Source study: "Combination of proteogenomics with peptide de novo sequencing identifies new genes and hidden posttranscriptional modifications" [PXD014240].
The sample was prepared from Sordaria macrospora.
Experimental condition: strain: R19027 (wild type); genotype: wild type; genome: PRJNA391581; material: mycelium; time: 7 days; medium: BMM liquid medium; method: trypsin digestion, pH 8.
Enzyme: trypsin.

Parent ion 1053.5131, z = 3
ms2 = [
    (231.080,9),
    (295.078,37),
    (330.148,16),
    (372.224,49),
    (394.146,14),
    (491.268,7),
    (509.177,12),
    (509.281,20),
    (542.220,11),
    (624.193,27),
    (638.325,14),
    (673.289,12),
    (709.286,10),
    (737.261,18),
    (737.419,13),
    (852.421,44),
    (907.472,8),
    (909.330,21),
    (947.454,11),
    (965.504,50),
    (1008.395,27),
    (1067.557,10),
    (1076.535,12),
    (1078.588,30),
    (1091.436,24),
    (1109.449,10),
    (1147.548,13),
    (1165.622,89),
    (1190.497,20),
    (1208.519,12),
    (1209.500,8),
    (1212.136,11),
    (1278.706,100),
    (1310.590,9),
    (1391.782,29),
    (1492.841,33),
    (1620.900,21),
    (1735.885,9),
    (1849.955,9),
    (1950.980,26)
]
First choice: M(ox)M(ox)VDDIGDVTVTNDGATILSLLDVEHPAGK (confidence 99%)
Mods: oxidation on M1 and oxidation on M2
Elemental formula: C133H220N34O50S2
Theoretical neutral mass: 3157.5159 Da
Explained intensity: 82%
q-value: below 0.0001
Observed mass: 3157.517 Da
Annotation: [(231.080, "b2-CH4SO"), (295.078, "b2"), (330.148, "b3-CH4SO"), (372.224, "y4"), (394.146, "b3"), (509.177, "b4"), (509.281, "y5"), (624.193, "b5"), (638.325, "y6"), (673.289, "b6-CH4SO"), (852.421, "y8"), (909.330, "b8"), (965.504, "y9"), (1008.395, "b9"), (1067.557, "y21-NH3++"), (1078.588, "y10"), (1091.436, "b10-H2O"), (1109.449, "b10"), (1165.622, "y11"), (1190.497, "b11-H2O"), (1208.519, "b11"), (1278.706, "y12"), (1391.782, "y13"), (1492.841, "y14"), (1620.900, "y16"), (1849.955, "y18")]